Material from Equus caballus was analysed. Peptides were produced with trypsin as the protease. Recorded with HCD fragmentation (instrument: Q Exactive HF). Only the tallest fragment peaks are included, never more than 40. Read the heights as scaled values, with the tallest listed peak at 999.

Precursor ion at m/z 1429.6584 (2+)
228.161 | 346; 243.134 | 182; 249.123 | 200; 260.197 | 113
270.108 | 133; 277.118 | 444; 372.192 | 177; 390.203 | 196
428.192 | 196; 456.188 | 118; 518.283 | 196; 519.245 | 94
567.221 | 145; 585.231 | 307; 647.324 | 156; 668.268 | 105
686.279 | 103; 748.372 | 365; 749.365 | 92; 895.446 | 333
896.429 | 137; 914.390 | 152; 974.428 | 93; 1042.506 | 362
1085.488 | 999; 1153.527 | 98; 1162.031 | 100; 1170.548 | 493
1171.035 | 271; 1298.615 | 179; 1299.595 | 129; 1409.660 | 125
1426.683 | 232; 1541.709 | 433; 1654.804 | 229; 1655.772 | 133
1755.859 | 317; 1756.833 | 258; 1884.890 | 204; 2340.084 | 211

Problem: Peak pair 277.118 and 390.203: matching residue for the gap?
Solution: The spacing of 113.085 matches leucine or isoleucine (L/I), whose residue mass is 113.084.

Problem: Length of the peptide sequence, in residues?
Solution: 23 residues long.

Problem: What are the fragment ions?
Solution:
y2 +LK: 260.197
y4 +EE: 518.283
y5 +E: 647.324
y6 +T: 748.372
y7 +F: 895.446
y8 +F: 1042.506
y10 +QQ: 1298.615
y11 +Q: 1426.683
y12 +D: 1541.709
y13 +L: 1654.804
y14 +T: 1755.859
y15 +E: 1884.890
y19: 2340.084
b2 +EF: 277.118
b3 +L: 390.203
b4 +E: 519.245
b8: 974.428
y9-NH3: 1153.527
y11-NH3: 1409.660
y19-NH3²⁺: 1162.031
b3-H2O: 372.192
b11-H2O: 1299.595
a2: 249.123
int(LE): 243.134
int(PDG): 270.108
int(PDGW): 456.188
int(PDGWE): 585.231
int(PDGWET): 686.279

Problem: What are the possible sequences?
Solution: EFLEPDGWETLDQQQFFTEEELK (0.99)

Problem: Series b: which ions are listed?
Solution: b2, b3, b4 and b8.